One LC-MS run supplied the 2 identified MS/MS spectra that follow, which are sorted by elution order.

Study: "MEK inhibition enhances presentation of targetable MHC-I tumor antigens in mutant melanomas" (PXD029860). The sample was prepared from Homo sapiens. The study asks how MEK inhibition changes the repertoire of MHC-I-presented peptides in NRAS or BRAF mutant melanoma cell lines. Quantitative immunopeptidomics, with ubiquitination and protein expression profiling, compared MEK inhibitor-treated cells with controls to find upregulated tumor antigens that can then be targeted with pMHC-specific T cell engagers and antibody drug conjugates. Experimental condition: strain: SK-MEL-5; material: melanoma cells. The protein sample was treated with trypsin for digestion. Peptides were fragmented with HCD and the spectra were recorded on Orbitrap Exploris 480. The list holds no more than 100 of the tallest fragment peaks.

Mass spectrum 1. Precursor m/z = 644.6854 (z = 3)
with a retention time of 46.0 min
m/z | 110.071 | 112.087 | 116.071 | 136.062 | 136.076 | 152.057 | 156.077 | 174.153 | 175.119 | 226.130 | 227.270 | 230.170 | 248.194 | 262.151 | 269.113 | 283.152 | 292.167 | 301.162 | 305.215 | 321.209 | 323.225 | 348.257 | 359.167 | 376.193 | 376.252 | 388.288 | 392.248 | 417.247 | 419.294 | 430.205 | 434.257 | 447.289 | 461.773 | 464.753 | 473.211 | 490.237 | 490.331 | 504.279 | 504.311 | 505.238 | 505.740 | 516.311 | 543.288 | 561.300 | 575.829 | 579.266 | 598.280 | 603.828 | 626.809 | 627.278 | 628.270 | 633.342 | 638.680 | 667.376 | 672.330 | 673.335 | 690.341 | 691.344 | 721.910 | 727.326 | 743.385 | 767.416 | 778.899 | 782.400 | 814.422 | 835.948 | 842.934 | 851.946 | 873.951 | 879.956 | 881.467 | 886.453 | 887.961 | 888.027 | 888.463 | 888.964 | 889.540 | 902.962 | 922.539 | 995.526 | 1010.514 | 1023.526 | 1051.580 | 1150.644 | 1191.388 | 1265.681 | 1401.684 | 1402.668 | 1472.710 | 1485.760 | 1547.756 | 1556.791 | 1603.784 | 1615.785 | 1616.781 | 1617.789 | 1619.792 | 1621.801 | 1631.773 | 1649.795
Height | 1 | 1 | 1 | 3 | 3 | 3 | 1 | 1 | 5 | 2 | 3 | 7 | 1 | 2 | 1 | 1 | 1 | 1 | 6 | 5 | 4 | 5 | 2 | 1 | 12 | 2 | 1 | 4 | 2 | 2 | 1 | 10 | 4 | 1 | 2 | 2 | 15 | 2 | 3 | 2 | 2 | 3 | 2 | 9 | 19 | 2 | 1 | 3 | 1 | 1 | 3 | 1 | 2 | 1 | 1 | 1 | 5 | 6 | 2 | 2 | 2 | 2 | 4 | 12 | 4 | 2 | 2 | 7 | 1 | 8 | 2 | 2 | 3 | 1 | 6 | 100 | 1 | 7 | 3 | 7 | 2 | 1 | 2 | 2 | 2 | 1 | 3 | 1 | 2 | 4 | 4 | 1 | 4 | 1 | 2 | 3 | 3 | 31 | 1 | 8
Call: [TMTpro]-AAGYDVEK[TMTpro]NNSR
Reliability: confident, 99%
Also possible: -
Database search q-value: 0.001
Peptide ends: one end was not made by the enzyme
Residues the ladder does not order: none
Peak identities:
* 112.087 = immonium R-NH3
* 136.076 = immonium Y
* 175.119 = y1
* 262.151 = y2
* 305.215 = whole tag
* 348.257 = a1
* 359.167 = y3-NH3
* 376.193 = y3
* 376.252 = b1
* 419.294 = a2
* 447.289 = b2
* 461.773 = y5++
* 473.211 = y4-NH3
* 490.237 = y4
* 504.311 = b3
* 575.829 = y7++
* 633.342 = y8++
* 638.680 = parent-H2O+++
* 667.376 = b4
* 721.910 = b8++
* 743.385 = y10++
* 778.899 = y11++
* 782.400 = b5
* 835.948 = b10++
* 881.467 = b6
* 922.539 = y5
* 1010.514 = b7
* 1051.580 = y6
* 1150.644 = y7
* 1265.681 = y8
* 1485.760 = y10
* 1556.791 = y11

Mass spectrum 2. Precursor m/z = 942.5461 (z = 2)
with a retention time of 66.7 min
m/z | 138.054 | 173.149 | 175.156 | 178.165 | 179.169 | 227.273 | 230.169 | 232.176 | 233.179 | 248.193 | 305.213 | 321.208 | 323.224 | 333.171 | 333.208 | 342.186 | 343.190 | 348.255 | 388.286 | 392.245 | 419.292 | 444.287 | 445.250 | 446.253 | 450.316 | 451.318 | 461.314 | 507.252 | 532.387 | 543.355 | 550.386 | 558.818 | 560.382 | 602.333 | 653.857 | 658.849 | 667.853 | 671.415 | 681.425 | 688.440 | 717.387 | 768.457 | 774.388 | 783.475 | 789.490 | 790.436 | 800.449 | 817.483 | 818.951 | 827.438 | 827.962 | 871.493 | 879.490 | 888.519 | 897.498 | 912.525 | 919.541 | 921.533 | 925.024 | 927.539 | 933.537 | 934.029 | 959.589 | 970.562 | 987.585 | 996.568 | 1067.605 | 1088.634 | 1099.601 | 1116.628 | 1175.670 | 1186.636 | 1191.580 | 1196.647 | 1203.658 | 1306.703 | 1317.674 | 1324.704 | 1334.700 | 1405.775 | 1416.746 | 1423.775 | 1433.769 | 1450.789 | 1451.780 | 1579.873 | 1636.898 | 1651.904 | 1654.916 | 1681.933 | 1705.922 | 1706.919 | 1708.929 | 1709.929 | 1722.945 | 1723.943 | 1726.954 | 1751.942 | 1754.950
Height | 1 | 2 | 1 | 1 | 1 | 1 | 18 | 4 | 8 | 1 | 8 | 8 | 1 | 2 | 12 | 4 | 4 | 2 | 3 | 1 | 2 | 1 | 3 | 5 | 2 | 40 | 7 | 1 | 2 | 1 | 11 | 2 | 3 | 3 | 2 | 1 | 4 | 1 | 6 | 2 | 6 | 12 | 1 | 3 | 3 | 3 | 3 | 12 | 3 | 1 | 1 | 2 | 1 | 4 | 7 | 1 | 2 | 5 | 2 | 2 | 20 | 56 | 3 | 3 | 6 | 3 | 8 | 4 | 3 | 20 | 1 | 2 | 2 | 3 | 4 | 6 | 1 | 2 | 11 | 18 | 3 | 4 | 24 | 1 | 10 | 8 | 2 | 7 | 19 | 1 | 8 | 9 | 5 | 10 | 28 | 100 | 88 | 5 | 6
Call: [TMTpro]-RVQEAVESMVK[TMTpro]
Reliability: confident, 99%
Also possible: -
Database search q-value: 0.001
Source protein: Protein FAM136A (FAM136A, Q96C01)
Position in protein: 8-18
Peptide ends: one end was not made by the enzyme
Residues the ladder does not order: none
Peak identities:
* 305.213 = whole tag
* 451.318 = y1
* 461.314 = b1
* 532.387 = a2
* 543.355 = b2-NH3
* 550.386 = y2
* 558.818 = b7++
* 560.382 = b2
* 602.333 = b8++
* 653.857 = y9-H2O++
* 658.849 = b9-H2O++
* 667.853 = b9++
* 671.415 = b3-NH3
* 681.425 = y3
* 688.440 = b3
* 717.387 = b10++
* 768.457 = y4
* 789.490 = a4
* 800.449 = b4-NH3
* 817.483 = b4
* 871.493 = b5-NH3
* 879.490 = y5-H2O
* 888.519 = b5
* 897.498 = y5
* 933.537 = parent-H2O++
* 934.029 = parent-NH3++
* 959.589 = a6
* 970.562 = b6-NH3
* 987.585 = b6
* 996.568 = y6
* 1067.605 = y7
* 1088.634 = a7
* 1099.601 = b7-NH3
* 1116.628 = b7
* 1175.670 = a8
* 1186.636 = b8-NH3
* 1196.647 = y8
* 1203.658 = b8
* 1306.703 = y9-H2O
* 1317.674 = b9-NH3
* 1324.704 = y9
* 1334.700 = b9
* 1405.775 = a10
* 1416.746 = b10-NH3
* 1423.775 = y10
* 1433.769 = b10